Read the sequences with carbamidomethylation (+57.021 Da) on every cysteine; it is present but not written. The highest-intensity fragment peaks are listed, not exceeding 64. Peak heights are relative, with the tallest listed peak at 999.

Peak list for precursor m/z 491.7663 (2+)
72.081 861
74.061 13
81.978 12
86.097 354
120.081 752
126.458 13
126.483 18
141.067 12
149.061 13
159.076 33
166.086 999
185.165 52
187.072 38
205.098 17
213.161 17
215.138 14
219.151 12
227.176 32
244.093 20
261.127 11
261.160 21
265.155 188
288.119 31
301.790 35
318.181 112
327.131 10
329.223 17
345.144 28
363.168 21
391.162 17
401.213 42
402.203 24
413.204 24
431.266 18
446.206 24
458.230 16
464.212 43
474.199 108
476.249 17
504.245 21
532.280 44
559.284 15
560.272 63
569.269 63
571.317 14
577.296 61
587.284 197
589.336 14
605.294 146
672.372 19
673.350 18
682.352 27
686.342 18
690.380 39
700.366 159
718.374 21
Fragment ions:
Imm-V: 72.081
a1: 74.061
Imm-L/I: 86.097
Imm-F: 120.081
b2-H2O: 141.067
b2: 159.076
y1: 166.086
internal LV-CO: 185.165
internal GE: 187.072
internal GF: 205.098
internal LV: 213.161
internal LL: 227.176
internal GEG: 244.093
internal FL: 261.160
y2: 265.155
b3: 288.119
internal GFL: 318.181
b4-H2O: 327.131
b4: 345.144
internal GEGF: 391.162
internal GFLL: 431.266
b5-H2O: 474.199
a6: 577.296
b6-H2O: 587.284
b6: 605.294
a7: 690.380
b7-H2O: 700.366
b7: 718.374
Peptide call: TGEGFLLVF - 0.99
Mods: none; Molecular formula: C48H71N9O13; Bond coverage: 6 of 8; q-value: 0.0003; Observed mass: 981.518 Da; Peptide ends: one end was not made by the enzyme

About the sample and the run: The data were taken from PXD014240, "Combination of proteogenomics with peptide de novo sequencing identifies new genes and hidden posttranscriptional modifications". Sampled organism(s): Sordaria macrospora. The sample: strain: R19027 (wild type); genotype: wild type; genome: PRJNA391581; material: mycelium; time: 7 days; medium: BMM liquid medium; method: trypsin digestion, pH 8. The sample was digested using trypsin.